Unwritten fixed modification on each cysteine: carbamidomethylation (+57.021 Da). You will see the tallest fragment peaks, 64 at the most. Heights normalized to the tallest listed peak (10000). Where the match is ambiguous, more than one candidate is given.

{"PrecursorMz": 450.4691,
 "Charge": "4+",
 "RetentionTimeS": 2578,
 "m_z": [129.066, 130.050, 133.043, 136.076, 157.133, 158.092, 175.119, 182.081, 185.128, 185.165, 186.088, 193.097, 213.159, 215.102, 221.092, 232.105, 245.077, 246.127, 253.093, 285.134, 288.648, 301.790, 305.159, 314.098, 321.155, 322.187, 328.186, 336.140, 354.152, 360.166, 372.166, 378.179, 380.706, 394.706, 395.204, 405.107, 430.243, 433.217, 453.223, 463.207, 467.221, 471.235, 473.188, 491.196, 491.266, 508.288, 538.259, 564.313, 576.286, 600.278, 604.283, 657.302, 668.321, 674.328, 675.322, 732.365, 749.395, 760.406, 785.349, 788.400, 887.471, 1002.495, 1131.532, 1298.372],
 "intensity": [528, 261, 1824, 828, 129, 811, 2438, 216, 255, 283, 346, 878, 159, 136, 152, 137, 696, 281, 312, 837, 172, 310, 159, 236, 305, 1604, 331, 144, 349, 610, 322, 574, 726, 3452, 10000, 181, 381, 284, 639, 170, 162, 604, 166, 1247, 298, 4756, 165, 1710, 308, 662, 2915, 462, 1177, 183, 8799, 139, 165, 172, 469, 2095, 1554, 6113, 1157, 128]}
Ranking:
#1 HDTHLALVDECLGYR: near certain
Modifications: only the fixed ones | Calculated mass: 1797.8468 Da | Mass error: +0.3 ppm | Share of listed intensity explained: 80% | Backbone bonds with an ion: 11 of 14 | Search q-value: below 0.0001 | Protein's organism: Sordaria macrospora
Interpreted peaks: y1 = 175.12 | y3 = 395.20 | y4 = 508.29 | y5 = 668.32 | b2 = 253.09 | b4 = 491.20 | b5 = 604.28 | b6 = 675.32 | b7 = 788.40 | b7²⁺ = 394.71 | b8 = 887.47 | b9 = 1002.50 | b10 = 1131.53 | y1-NH3 = 158.09 | y2-NH3 = 321.16 | y3-NH3 = 378.18 | b4-H2O = 473.19 | a4 = 463.21 | a5 = 576.29 | a7 = 760.41 | internal LA-CO = 157.13 | internal LA = 185.13 | internal LV-CO = 185.17 | internal GY-CO = 193.10 | internal LV = 213.16 | internal VD = 215.10 | internal GY = 221.09 | internal DE = 245.08 | internal LVD = 328.19 | internal DEC = 405.11 | internal DTHL = 467.22 | imm. C(cam) = 133.04 | imm. Y = 136.08
Probable co-eluting peptide: HFSVEGQLEFR (3+, m/z 450.23): b2 = 285.13 | y2 = 322.19 | b3 = 372.17 | b4 = 471.24 | y4 = 564.31 | b5 = 600.28 | b6 = 657.30 | y6 = 749.40

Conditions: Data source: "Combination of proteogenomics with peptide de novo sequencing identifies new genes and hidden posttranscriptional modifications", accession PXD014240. The sample was prepared from Sordaria macrospora. Sample conditions: strain: R19027 (wild type); genotype: wild type; genome: PRJNA391581; material: mycelium; time: 7 days; medium: BMM liquid medium; method: trypsin digestion, pH 8. Protein cleavage by trypsin.